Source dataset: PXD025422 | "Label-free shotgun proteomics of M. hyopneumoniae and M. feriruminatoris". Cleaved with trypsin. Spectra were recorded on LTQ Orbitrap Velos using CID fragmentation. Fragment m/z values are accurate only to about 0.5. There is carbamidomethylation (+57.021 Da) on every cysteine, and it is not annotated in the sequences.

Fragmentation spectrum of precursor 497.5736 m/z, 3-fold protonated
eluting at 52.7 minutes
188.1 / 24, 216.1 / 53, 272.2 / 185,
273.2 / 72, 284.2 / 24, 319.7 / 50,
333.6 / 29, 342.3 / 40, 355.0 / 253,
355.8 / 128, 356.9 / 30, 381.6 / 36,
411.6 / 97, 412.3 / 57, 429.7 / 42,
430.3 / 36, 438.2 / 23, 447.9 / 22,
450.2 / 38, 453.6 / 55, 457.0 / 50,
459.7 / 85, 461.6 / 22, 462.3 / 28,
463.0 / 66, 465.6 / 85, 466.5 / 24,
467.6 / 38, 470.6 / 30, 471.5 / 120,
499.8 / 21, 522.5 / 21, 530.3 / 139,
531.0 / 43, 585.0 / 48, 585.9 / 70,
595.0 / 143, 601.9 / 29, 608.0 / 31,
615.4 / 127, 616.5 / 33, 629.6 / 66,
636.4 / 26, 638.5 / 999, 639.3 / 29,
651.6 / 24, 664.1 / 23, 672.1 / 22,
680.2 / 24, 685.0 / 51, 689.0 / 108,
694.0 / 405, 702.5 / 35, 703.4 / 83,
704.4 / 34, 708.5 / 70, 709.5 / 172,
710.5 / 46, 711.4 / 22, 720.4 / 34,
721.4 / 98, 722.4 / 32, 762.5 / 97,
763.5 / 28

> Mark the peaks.
- y(4), 430.3
- y(6) +GQ, 615.4
- y(7) +F, 762.5
- y(9) 2+ +CH, 530.3
- y(10) 2+ +E, 595.0
- y(11) 2+ +S, 638.5
- y(12) 2+ +T, 689.0
- y(12) 3+, 459.7
- b(2) +NT, 216.1
- a(2), 188.1
- y(7) iso1, 763.5

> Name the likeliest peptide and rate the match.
{"NTSECHFGQLGLK": "99%"}

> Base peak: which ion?
Assignment for m/z 638.5: y(11) 2+, i.e. the last 11 residues (SECHFGQLGLK), charge 2+.

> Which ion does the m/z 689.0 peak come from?
m/z 689.0, ion y(12) 2+, the last 12 residues (TSECHFGQLGLK), charge 2+.